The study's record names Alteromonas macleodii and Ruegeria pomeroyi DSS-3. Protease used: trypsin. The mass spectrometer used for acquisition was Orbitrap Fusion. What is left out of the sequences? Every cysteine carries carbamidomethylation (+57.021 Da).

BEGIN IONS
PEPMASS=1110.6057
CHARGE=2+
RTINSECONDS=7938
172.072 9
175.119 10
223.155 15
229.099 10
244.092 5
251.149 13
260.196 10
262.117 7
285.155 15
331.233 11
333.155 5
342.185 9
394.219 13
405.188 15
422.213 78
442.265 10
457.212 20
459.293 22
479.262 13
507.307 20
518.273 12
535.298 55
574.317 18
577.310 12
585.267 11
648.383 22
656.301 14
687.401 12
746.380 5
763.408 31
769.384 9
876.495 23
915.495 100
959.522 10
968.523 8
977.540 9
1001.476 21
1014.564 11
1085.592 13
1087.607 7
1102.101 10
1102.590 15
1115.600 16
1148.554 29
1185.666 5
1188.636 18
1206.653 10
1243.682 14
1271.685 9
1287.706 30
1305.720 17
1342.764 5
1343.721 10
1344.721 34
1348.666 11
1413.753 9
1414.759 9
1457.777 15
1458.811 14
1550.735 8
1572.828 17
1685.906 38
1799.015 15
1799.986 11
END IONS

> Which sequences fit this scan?
NGIHILDLTQTVPMLDQALK (prob. 0.99)

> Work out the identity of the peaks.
{"y8": 915.495, "b4": 422.213, "b5": 535.298, "y15": 1685.906, "y12": 1344.721, "b7": 763.408, "b12-H2O": 1287.706, "b8": 876.495, "y4": 459.293, "b6": 648.383, "internal PMLD": 457.212, "y5": 574.317, "b11-H2O": 1188.636, "y14": 1572.828, "b12": 1305.720, "y10": 1115.600, "y16": 1799.015, "b3": 285.155, "b4-NH3": 405.188, "internal IH-CO": 223.155, "y11": 1243.682, "internal HILD": 479.262, "internal IH": 251.149, "a4": 394.219, "b5-NH3": 518.273, "y6": 687.401, "internal PMLDQ": 585.267, "y3": 331.233, "y9": 1014.564, "y2": 260.196, "y4-NH3": 442.265, "p-NH3(2+)": 1102.101, "internal PM": 229.099, "b11": 1206.653, "b9-H2O": 959.522, "b9": 977.540, "b2": 172.072, "internal PML": 342.185, "y17(2+)": 968.523, "b7-NH3": 746.380, "internal DQ": 244.092}